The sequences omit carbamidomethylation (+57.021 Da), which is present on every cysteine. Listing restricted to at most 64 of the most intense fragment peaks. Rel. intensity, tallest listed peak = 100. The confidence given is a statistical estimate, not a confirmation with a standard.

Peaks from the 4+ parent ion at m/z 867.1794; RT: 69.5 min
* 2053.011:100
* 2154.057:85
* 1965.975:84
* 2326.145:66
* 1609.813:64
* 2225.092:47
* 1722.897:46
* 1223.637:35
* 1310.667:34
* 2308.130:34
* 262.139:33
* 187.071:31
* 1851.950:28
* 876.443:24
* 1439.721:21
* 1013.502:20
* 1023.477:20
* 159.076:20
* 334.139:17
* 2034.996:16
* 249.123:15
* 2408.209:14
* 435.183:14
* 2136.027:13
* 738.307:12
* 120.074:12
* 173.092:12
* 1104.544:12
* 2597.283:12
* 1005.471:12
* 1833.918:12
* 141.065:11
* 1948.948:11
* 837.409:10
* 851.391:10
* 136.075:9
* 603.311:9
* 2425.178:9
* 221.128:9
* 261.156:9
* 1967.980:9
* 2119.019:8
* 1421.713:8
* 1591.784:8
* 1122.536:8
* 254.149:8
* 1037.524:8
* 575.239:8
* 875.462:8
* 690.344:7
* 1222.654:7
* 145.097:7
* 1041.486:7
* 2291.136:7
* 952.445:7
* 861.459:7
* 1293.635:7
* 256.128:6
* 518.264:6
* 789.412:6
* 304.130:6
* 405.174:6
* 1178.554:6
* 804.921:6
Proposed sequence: GEFTGTYITAVTATSNEIK[Carbamyl]ESPLHGTQNTINK, probability 0.70; else other, probability 0.30
Explained peaks: 2053.011: y18; 2154.057: y19; 1965.975: y17; 2326.145: y21; 1609.813: y14; 2225.092: y20; 1722.897: y15; 2308.130: y21-H2O; 187.071: b2; 1851.950: y16; 1023.477: b10-H2O; 159.076: a2; 334.139: b3; 2034.996: y18-H2O; 249.123: FT internal; 2408.209: y22-NH3; 435.183: b4; 2136.027: y19-H2O; 738.307: b7-H2O; 173.092: TA internal; 1104.544: y20-NH3++; 2597.283: y24; 1005.471: b19-H2O++; 1833.918: y16-H2O; 1948.948: y17-NH3; 851.391: b8-H2O; 136.075: imm Y; 603.311: y11-NH3++; 2425.178: y22; 221.128: FT-CO internal; 261.156: y2; 1421.713: y13-NH3; 1591.784: y14-H2O; 1122.536: b21++; 575.239: b6-H2O; 875.462: y8; 1222.654: y11; 145.097: TA-CO internal; 1041.486: b10; 952.445: b9-H2O

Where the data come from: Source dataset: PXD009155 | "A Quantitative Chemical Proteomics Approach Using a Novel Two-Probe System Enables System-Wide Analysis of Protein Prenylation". Species in the dataset: Homo sapiens and Mus musculus. Enzyme used for proteolysis: trypsin. Instrument for these spectra: Q Exactive.